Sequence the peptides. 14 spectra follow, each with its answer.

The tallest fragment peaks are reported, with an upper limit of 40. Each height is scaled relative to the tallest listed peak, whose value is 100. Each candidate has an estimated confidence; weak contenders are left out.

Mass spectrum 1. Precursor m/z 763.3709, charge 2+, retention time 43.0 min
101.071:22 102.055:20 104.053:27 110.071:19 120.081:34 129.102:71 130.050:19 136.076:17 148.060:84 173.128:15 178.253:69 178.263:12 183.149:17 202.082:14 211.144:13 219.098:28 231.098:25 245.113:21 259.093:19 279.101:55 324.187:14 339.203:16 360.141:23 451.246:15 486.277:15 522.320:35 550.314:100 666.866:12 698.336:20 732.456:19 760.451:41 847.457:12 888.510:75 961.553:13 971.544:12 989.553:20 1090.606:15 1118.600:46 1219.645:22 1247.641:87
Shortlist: {"FRFVPIQTEEME": "99%"}
Peak assignments:
101.071 22 immonium Q
102.055 20 immonium E
104.053 27 immonium M
110.071 19 ?
120.081 34 immonium F
129.102 71 ?
130.050 19 y1-18
136.076 17 ?
148.060 84 y1
173.128 15 ?
178.253 69 ?
178.263 12 ?
183.149 17 int. PI-28
202.082 14 ?
211.144 13 int. PI
219.098 28 ?
231.098 25 int. TE
245.113 21 ?
259.093 19 int. EE
279.101 55 y2
324.187 14 ?
339.203 16 int. PIQ
360.141 23 int. TEE
451.246 15 b3
486.277 15 b8-18^2
522.320 35 a4
550.314 100 b4
666.866 12 ?
698.336 20 int. PIQTEE
732.456 19 a6
760.451 41 b6
847.457 12 ?
888.510 75 b7
961.553 13 ?
971.544 12 b8-18
989.553 20 b8
1090.606 15 a9
1118.600 46 b9
1219.645 22 a10
1247.641 87 b10

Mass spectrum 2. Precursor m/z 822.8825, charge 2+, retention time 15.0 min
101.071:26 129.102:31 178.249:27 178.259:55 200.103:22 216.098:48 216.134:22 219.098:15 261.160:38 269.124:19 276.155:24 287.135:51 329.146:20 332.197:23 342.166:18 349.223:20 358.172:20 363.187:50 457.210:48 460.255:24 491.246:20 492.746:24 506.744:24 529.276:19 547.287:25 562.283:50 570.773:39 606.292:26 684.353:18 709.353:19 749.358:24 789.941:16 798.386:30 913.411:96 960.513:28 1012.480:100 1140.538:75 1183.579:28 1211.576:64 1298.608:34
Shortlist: {"AGQARDAQDVQASQAE": "99%"}
Peak assignments:
101.071 26 a2
129.102 31 ?
178.249 27 ?
178.259 55 ?
200.103 22 int. QA
216.098 48 int. SQ
216.134 22 ?
219.098 15 y2
261.160 38 ?
269.124 19 int. QAS-18
276.155 24 ?
287.135 51 int. QAS
329.146 20 y3-18
332.197 23 ?
342.166 18 ?
349.223 20 ?
358.172 20 int. ASQA
363.187 50 ?
457.210 48 b9^2
460.255 24 ?
491.246 20 ?
492.746 24 ?
506.744 24 b10^2
529.276 19 ?
547.287 25 ?
562.283 50 ?
570.773 39 b11^2
606.292 26 b12^2
684.353 18 ?
709.353 19 ?
749.358 24 b15^2
789.941 16 ?
798.386 30 b8
913.411 96 b9
960.513 28 ?
1012.480 100 b10
1140.538 75 b11
1183.579 28 a12
1211.576 64 b12
1298.608 34 b13

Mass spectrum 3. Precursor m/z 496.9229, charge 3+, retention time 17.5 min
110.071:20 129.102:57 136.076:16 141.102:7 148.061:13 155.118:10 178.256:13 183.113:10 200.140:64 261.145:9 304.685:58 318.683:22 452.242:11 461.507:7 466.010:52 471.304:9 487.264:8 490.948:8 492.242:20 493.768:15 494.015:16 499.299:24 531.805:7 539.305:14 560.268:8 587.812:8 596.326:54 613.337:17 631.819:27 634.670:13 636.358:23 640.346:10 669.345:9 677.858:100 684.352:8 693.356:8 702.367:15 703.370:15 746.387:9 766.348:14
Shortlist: {"NISNTKEPSEKLE": "90%"}
Peak assignments:
110.071 20 ?
129.102 57 ?
136.076 16 ?
141.102 7 ?
148.061 13 y1
155.118 10 ?
178.256 13 ?
183.113 10 ?
200.140 64 a2
261.145 9 y2
304.685 58 ?
318.683 22 ?
452.242 11 ?
461.507 7 ?
466.010 52 ?
471.304 9 ?
487.264 8 ?
490.948 8 ?
492.242 20 ?
493.768 15 ?
494.015 16 ?
499.299 24 ?
531.805 7 ?
539.305 14 ?
560.268 8 ?
587.812 8 y10^2
596.326 54 ?
613.337 17 ?
631.819 27 ?
634.670 13 ?
636.358 23 ?
640.346 10 b6-18
669.345 9 ?
677.858 100 ?
684.352 8 y6-18
693.356 8 ?
702.367 15 y6
703.370 15 ?
746.387 9 ?
766.348 14 ?

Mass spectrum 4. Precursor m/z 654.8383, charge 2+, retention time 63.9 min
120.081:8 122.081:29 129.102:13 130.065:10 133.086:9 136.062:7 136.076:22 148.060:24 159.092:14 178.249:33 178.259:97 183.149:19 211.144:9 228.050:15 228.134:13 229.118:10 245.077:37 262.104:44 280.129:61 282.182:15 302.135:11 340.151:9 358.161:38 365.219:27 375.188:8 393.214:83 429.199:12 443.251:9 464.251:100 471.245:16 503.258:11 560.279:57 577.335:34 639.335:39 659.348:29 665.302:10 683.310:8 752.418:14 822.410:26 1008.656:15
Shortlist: {"[Gln->pyro-Glu]-QAPLAIEDLLNE": "99%"}
Peak assignments:
120.081 8 ?
122.081 29 ?
129.102 13 ?
130.065 10 ?
133.086 9 ?
136.062 7 ?
136.076 22 ?
148.060 24 y1
159.092 14 ?
178.249 33 ?
178.259 97 ?
183.149 19 int. PL-28
211.144 9 int. PL
228.050 15 ?
228.134 13 int. LN
229.118 10 int. DL
245.077 37 y2-17
262.104 44 y2
280.129 61 b3
282.182 15 int. APL
302.135 11 ?
340.151 9 ?
358.161 38 y3-17
365.219 27 a4
375.188 8 y3
393.214 83 b4
429.199 12 int. AIED
443.251 9 ?
464.251 100 b5
471.245 16 y4-17
503.258 11 ?
560.279 57 ?
577.335 34 b6
639.335 39 int. PLAIED
659.348 29 ?
665.302 10 ?
683.310 8 ?
752.418 14 ?
822.410 26 ?
1008.656 15 ?

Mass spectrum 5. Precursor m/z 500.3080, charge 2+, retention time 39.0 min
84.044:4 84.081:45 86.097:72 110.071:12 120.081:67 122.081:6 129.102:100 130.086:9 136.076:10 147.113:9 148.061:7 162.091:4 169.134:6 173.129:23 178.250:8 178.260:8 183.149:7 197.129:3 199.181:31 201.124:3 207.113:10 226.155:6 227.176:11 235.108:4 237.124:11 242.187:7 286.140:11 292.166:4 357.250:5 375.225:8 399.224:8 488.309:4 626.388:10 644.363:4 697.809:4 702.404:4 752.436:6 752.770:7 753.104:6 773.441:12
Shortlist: {"ILADVLKVE": "99%"}
Peak assignments:
84.044 4 immonium E-18
84.081 45 immonium K-17
86.097 72 immonium L/I
110.071 12 ?
120.081 67 ?
122.081 6 ?
129.102 100 ?
130.086 9 ?
136.076 10 ?
147.113 9 ?
148.061 7 y1
162.091 4 ?
169.134 6 ?
173.129 23 ?
178.250 8 ?
178.260 8 ?
183.149 7 ?
197.129 3 ?
199.181 31 a2
201.124 3 ?
207.113 10 ?
226.155 6 ?
227.176 11 b2
235.108 4 ?
237.124 11 ?
242.187 7 ?
286.140 11 int. ADV
292.166 4 ?
357.250 5 ?
375.225 8 y3
399.224 8 int. LADV
488.309 4 y4
626.388 10 ?
644.363 4 ?
697.809 4 ?
702.404 4 y6
752.436 6 ?
752.770 7 ?
753.104 6 ?
773.441 12 y7

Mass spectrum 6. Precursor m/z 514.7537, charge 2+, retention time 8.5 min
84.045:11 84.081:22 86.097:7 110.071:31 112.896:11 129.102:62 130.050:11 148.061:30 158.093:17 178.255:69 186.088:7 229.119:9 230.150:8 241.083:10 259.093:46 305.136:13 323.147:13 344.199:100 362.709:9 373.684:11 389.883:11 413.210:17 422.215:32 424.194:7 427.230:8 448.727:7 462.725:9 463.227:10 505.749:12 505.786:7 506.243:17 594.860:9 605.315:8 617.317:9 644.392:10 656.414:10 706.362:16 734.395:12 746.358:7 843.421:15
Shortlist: {"NAHTKTVEE": "99%"}
Peak assignments:
84.045 11 immonium E-18
84.081 22 immonium K-17
86.097 7 ?
110.071 31 immonium H
112.896 11 ?
129.102 62 ?
130.050 11 y1-18
148.061 30 y1
158.093 17 a2
178.255 69 ?
186.088 7 b2
229.119 9 int. VE
230.150 8 int. TK
241.083 10 ?
259.093 46 y2-18
305.136 13 b3-18
323.147 13 b3
344.199 100 ?
362.709 9 ?
373.684 11 ?
389.883 11 ?
413.210 17 y7-18^2
422.215 32 y7^2
424.194 7 b4
427.230 8 ?
448.727 7 y8-18^2
462.725 9 ?
463.227 10 ?
505.749 12 p-18^2
505.786 7 ?
506.243 17 p-17^2
594.860 9 ?
605.315 8 y5
617.317 9 ?
644.392 10 ?
656.414 10 ?
706.362 16 y6
734.395 12 b7-18
746.358 7 ?
843.421 15 y7

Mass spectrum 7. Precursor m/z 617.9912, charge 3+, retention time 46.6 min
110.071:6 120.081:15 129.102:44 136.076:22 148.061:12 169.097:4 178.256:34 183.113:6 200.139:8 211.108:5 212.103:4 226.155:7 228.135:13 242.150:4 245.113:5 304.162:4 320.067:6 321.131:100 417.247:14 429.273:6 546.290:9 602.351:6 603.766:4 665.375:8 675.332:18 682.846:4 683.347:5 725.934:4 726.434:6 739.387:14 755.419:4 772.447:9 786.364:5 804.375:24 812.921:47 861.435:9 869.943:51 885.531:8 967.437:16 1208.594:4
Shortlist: {"INFLRQLYEEEIRE": "99%"}
Peak assignments:
110.071 6 ?
120.081 15 immonium F
129.102 44 ?
136.076 22 immonium Y
148.061 12 y1
169.097 4 ?
178.256 34 ?
183.113 6 ?
200.139 8 a2
211.108 5 b2-17
212.103 4 ?
226.155 7 ?
228.135 13 b2
242.150 4 int. QL
245.113 5 ?
304.162 4 y2
320.067 6 ?
321.131 100 ?
417.247 14 y3
429.273 6 ?
546.290 9 y4
602.351 6 ?
603.766 4 ?
665.375 8 ?
675.332 18 y5
682.846 4 y10^2
683.347 5 y10^2 iso1
725.934 4 ?
726.434 6 ?
739.387 14 y11^2
755.419 4 b6-17
772.447 9 b6
786.364 5 y6-18
804.375 24 y6
812.921 47 y12^2
861.435 9 y13-17^2
869.943 51 y13^2
885.531 8 b7
967.437 16 y7
1208.594 4 ?

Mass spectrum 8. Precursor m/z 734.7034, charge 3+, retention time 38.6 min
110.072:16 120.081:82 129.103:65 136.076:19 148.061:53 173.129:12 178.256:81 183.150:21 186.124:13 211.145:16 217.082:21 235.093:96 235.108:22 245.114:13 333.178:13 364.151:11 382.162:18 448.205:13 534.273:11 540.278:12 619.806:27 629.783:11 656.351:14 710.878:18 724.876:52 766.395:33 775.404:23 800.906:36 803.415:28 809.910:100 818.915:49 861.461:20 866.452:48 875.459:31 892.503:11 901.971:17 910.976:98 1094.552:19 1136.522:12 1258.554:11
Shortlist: {"RTNVANFPGHSGPITSIAFSE": "99%"}
Peak assignments:
110.072 16 immonium H
120.081 82 immonium F
129.103 65 ?
136.076 19 ?
148.061 53 y1
173.129 12 ?
178.256 81 ?
183.150 21 int. PI-28
186.124 13 ?
211.145 16 int. PI
217.082 21 y2-18
235.093 96 y2
235.108 22 int. FS
245.114 13 ?
333.178 13 ?
364.151 11 y3-18
382.162 18 y3
448.205 13 ?
534.273 11 ?
540.278 12 ?
619.806 27 b12^2
629.783 11 ?
656.351 14 b6
710.878 18 ?
724.876 52 b14^2
766.395 33 b15-18^2
775.404 23 b15^2
800.906 36 ?
803.415 28 b7
809.910 100 b16-18^2
818.915 49 b16^2
861.461 20 ?
866.452 48 b17-18^2
875.459 31 b17^2
892.503 11 ?
901.971 17 b18-18^2
910.976 98 b18^2
1094.552 19 b10
1136.522 12 ?
1258.554 11 ?

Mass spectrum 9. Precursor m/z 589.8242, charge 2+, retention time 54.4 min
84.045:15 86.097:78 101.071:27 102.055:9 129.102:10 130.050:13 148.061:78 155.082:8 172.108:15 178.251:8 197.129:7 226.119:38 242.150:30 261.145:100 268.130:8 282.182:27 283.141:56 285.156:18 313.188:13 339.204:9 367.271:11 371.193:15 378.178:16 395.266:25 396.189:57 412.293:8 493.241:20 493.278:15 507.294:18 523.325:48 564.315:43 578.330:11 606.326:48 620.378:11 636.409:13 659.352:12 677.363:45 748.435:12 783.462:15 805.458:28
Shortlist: {"[Acetyl]-AGPQPLALQLE": "99%"}
Peak assignments:
84.045 15 immonium E-18
86.097 78 immonium L/I
101.071 27 immonium Q
102.055 9 immonium E
129.102 10 ?
130.050 13 y1-18
148.061 78 y1
155.082 8 int. GP
172.108 15 ?
178.251 8 ?
197.129 7 ?
226.119 38 int. PQ
242.150 30 int. LQ
261.145 100 y2
268.130 8 b3
282.182 27 int. PLA
283.141 56 int. GPQ
285.156 18 ?
313.188 13 int. ALQ
339.204 9 int. QPL
367.271 11 ?
371.193 15 y3-18
378.178 16 b4-18
395.266 25 int. PLAL
396.189 57 b4
412.293 8 ?
493.241 20 b5
493.278 15 ?
507.294 18 int. PQPLA
523.325 48 int. PLALQ
564.315 43 ?
578.330 11 a6
606.326 48 b6
620.378 11 int. PQPLAL
636.409 13 int. PLALQL
659.352 12 b7-18
677.363 45 b7
748.435 12 ?
783.462 15 y7
805.458 28 ?

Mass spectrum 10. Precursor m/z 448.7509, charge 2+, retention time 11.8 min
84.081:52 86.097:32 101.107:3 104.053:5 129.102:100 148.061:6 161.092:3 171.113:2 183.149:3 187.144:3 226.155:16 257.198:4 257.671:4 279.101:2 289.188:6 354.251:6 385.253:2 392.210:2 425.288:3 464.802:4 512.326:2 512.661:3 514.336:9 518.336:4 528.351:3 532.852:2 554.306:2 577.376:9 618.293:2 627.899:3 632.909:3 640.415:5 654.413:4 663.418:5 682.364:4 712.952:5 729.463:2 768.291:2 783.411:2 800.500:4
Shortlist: {"LTQLRHE": "98%"}
Peak assignments:
84.081 52 ?
86.097 32 immonium L/I
101.107 3 ?
104.053 5 ?
129.102 100 ?
148.061 6 y1
161.092 3 ?
171.113 2 ?
183.149 3 ?
187.144 3 a2
226.155 16 ?
257.198 4 ?
257.671 4 ?
279.101 2 ?
289.188 6 ?
354.251 6 ?
385.253 2 ?
392.210 2 y6^2
425.288 3 ?
464.802 4 ?
512.326 2 ?
512.661 3 ?
514.336 9 ?
518.336 4 ?
528.351 3 ?
532.852 2 ?
554.306 2 y4
577.376 9 ?
618.293 2 ?
627.899 3 ?
632.909 3 ?
640.415 5 ?
654.413 4 ?
663.418 5 ?
682.364 4 y5
712.952 5 ?
729.463 2 ?
768.291 2 ?
783.411 2 y6
800.500 4 ?

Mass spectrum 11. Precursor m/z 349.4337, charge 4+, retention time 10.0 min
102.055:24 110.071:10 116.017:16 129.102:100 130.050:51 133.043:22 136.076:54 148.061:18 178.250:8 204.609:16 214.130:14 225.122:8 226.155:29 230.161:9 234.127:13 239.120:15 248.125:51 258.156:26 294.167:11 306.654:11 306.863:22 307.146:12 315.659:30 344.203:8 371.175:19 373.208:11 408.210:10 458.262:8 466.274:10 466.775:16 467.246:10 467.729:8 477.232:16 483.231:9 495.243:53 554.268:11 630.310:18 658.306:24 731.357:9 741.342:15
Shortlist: {"RTPNNRPDAPKE": "90%"}
Peak assignments:
102.055 24 immonium E
110.071 10 ?
116.017 16 ?
129.102 100 ?
130.050 51 y1-18
133.043 22 ?
136.076 54 ?
148.061 18 y1
178.250 8 ?
204.609 16 ?
214.130 14 ?
225.122 8 ?
226.155 29 ?
230.161 9 a2
234.127 13 ?
239.120 15 ?
248.125 51 ?
258.156 26 b2
294.167 11 ?
306.654 11 ?
306.863 22 ?
307.146 12 ?
315.659 30 ?
344.203 8 ?
371.175 19 ?
373.208 11 y3
408.210 10 ?
458.262 8 ?
466.274 10 ?
466.775 16 ?
467.246 10 ?
467.729 8 b8-17^2
477.232 16 ?
483.231 9 ?
495.243 53 ?
554.268 11 ?
630.310 18 ?
658.306 24 ?
731.357 9 ?
741.342 15 ?

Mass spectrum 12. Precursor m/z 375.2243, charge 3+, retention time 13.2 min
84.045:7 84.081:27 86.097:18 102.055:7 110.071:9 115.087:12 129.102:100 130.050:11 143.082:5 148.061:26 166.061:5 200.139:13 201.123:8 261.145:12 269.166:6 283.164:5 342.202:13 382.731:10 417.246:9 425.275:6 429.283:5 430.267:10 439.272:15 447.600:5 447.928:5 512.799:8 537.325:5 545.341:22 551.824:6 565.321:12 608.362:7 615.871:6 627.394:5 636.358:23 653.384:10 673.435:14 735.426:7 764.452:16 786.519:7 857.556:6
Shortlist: {"VHRATVAKLE": "99%"}
Peak assignments:
84.045 7 immonium E-18
84.081 27 immonium K-17
86.097 18 immonium L/I
102.055 7 immonium E
110.071 9 immonium H
115.087 12 ?
129.102 100 ?
130.050 11 y1-18
143.082 5 ?
148.061 26 y1
166.061 5 ?
200.139 13 ?
201.123 8 ?
261.145 12 y2
269.166 6 ?
283.164 5 b5^2
342.202 13 y9^3
382.731 10 ?
417.246 9 ?
425.275 6 ?
429.283 5 ?
430.267 10 ?
439.272 15 ?
447.600 5 ?
447.928 5 ?
512.799 8 y9^2
537.325 5 a5
545.341 22 ?
551.824 6 ?
565.321 12 b5
608.362 7 ?
615.871 6 ?
627.394 5 ?
636.358 23 ?
653.384 10 ?
673.435 14 ?
735.426 7 b7
764.452 16 ?
786.519 7 ?
857.556 6 ?

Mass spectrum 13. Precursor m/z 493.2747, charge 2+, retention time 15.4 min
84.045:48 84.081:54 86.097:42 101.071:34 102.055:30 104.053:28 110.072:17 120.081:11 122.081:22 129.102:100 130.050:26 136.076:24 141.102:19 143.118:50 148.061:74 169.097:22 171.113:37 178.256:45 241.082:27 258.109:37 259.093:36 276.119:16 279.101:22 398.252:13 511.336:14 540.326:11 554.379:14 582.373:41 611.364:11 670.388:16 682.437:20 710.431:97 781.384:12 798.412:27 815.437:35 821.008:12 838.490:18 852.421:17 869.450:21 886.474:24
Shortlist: {"VAARLAQQE": "99%"}
Peak assignments:
84.045 48 immonium E-18
84.081 54 ?
86.097 42 immonium L/I
101.071 34 immonium Q
102.055 30 immonium E
104.053 28 ?
110.072 17 ?
120.081 11 ?
122.081 22 ?
129.102 100 ?
130.050 26 y1-18
136.076 24 ?
141.102 19 ?
143.118 50 a2
148.061 74 y1
169.097 22 ?
171.113 37 b2
178.256 45 ?
241.082 27 ?
258.109 37 y2-18
259.093 36 y2-17
276.119 16 y2
279.101 22 ?
398.252 13 b4
511.336 14 b5
540.326 11 ?
554.379 14 a6
582.373 41 b6
611.364 11 ?
670.388 16 ?
682.437 20 a7
710.431 97 b7
781.384 12 ?
798.412 27 y7-17
815.437 35 y7
821.008 12 ?
838.490 18 b8
852.421 17 ?
869.450 21 y8-17
886.474 24 y8

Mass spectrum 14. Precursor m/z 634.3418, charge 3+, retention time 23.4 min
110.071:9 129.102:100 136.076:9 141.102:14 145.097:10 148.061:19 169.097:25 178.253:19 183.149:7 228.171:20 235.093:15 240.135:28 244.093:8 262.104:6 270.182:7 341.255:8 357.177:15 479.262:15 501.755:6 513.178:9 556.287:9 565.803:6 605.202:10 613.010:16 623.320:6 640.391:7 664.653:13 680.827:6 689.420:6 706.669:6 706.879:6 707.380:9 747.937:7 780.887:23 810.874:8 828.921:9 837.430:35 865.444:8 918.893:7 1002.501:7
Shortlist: {"VKITVDDKHYQKALNE": "99%"}
Peak assignments:
110.071 9 immonium H
129.102 100 ?
136.076 9 immonium Y
141.102 14 ?
145.097 10 ?
148.061 19 y1
169.097 25 ?
178.253 19 ?
183.149 7 ?
228.171 20 b2
235.093 15 ?
240.135 28 ?
244.093 8 y2-18
262.104 6 y2
270.182 7 ?
341.255 8 b3
357.177 15 y3-18
479.262 15 ?
501.755 6 y8^2
513.178 9 ?
556.287 9 ?
565.803 6 y9^2
605.202 10 ?
613.010 16 ?
623.320 6 y10^2
640.391 7 ?
664.653 13 ?
680.827 6 y11^2
689.420 6 ?
706.669 6 ?
706.879 6 ?
707.380 9 ?
747.937 7 ?
780.887 23 y13^2
810.874 8 ?
828.921 9 y14-17^2
837.430 35 y14^2
865.444 8 y7
918.893 7 ?
1002.501 7 y8

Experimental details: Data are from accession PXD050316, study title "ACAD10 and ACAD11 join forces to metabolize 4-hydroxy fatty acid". Organism of origin: Homo sapiens. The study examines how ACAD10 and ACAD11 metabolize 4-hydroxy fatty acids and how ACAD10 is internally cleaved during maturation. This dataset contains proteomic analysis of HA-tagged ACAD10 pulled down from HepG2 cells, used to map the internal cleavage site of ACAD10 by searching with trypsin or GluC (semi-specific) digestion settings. The proteins had been digested by Glu-C. Instrument: Orbitrap Fusion Lumos; fragmentation: HCD.